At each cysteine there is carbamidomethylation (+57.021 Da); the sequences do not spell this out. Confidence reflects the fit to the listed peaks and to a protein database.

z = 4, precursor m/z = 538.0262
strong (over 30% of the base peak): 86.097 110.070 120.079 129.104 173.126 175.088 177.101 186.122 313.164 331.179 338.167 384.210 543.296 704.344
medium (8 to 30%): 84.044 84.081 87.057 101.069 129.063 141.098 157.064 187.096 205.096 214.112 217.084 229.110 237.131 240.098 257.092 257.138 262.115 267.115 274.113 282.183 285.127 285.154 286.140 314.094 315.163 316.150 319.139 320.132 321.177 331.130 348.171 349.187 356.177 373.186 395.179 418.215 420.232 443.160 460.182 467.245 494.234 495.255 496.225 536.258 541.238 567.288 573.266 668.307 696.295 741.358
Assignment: GFNVIGVSIDSEQVHYAWK, probability 90%
Precursor mass error: +5.4 ppm
Bonds covered: 5 of 18
Source protein: 26 kDa antigen (AA973_06425, A0A1A9HAC5)
Residues: 67-85
Organism: Helicobacter pylori
Precursor neutral mass: 2148.076 Da
Explained peaks:
567.29	y4
704.34	y5
205.10	b2
319.14	b3
418.22	b4
177.10	a2
316.15	internal SID
494.23	internal EQVH
84.04	imm(E-H2O)
84.08	imm(K-NH3)
86.10	imm(L/I)
110.07	imm(H)
120.08	imm(F)

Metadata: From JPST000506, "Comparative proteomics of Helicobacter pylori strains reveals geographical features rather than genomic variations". The digest was prepared with trypsin.